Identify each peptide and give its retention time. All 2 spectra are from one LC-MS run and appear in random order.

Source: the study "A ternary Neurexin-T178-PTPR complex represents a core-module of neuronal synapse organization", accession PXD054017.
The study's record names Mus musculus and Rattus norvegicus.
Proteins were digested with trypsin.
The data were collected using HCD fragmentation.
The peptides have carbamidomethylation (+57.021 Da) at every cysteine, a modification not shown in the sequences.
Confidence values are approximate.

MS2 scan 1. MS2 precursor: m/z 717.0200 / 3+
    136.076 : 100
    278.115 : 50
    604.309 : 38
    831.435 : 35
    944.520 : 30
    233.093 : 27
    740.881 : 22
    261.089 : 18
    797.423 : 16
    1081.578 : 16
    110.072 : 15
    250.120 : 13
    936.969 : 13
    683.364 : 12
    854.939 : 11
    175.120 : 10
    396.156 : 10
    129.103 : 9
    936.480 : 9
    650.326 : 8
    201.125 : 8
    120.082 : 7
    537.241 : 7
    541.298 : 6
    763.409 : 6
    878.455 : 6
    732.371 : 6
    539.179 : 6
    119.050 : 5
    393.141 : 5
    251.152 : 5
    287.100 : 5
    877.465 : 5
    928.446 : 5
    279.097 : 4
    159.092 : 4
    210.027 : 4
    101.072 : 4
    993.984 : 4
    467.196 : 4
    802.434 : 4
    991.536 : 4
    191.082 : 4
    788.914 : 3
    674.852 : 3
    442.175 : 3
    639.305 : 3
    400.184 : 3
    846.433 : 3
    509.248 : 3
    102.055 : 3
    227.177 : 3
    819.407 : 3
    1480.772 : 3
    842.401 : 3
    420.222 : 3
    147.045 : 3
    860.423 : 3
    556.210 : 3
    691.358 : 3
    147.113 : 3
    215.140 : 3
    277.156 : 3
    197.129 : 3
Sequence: YNYDLN(+0.98)GNLHLLNPSSSAR
Estimated confidence: very strong
Identified fragments: [(175.120, "y1"), (420.222, "y4"), (604.309, "y6"), (831.435, "y8"), (944.520, "y9"), (1081.578, "y10"), (541.298, "y10²⁺"), (683.364, "y13²⁺"), (1480.772, "y14"), (740.881, "y14²⁺"), (797.423, "y15²⁺"), (854.939, "y16²⁺"), (936.480, "y17²⁺"), (278.115, "b2"), (556.210, "b4"), (674.852, "y13-NH3²⁺"), (732.371, "y14-NH3²⁺"), (788.914, "y15-NH3²⁺"), (846.433, "y16-NH3²⁺"), (261.089, "b2-NH3"), (539.179, "b4-NH3"), (250.120, "a2"), (227.177, "internal LL"), (251.152, "internal LH"), (279.097, "internal YD"), (287.100, "internal N(+0.98)GN"), (393.141, "internal NYD"), (400.184, "internal LN(+0.98)GN"), (110.072, "imm H"), (136.076, "imm Y")]
RT: 57.4 min

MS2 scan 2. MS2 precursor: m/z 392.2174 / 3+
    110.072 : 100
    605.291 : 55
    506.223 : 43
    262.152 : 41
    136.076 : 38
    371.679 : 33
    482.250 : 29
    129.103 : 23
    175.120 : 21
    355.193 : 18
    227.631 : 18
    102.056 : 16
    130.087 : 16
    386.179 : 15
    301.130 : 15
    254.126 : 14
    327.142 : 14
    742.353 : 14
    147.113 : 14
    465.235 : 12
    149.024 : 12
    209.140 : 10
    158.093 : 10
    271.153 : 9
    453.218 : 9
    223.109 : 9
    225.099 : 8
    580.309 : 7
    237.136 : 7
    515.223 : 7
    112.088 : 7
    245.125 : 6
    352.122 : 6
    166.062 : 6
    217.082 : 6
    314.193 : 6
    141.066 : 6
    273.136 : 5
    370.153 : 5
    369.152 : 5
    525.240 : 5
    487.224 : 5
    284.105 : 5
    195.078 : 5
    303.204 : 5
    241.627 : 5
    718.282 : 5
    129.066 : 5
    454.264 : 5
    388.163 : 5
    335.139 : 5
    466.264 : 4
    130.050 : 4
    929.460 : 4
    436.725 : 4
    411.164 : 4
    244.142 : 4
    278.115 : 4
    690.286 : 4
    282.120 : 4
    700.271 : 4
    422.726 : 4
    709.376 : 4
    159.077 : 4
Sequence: SRTHINYGVK
Estimated confidence: very strong
Identified fragments: [(147.113, "y1"), (303.204, "y3"), (466.264, "y4"), (580.309, "y5"), (244.142, "b2"), (482.250, "b4"), (241.627, "b4²⁺"), (709.376, "b6"), (355.193, "b6²⁺"), (436.725, "b7²⁺"), (929.460, "b8"), (465.235, "b8²⁺"), (129.103, "y1-H2O"), (130.087, "y1-NH3"), (335.139, "internal NYG"), (110.072, "imm H"), (112.088, "imm R-NH3"), (136.076, "imm Y")]
RT: 19.5 min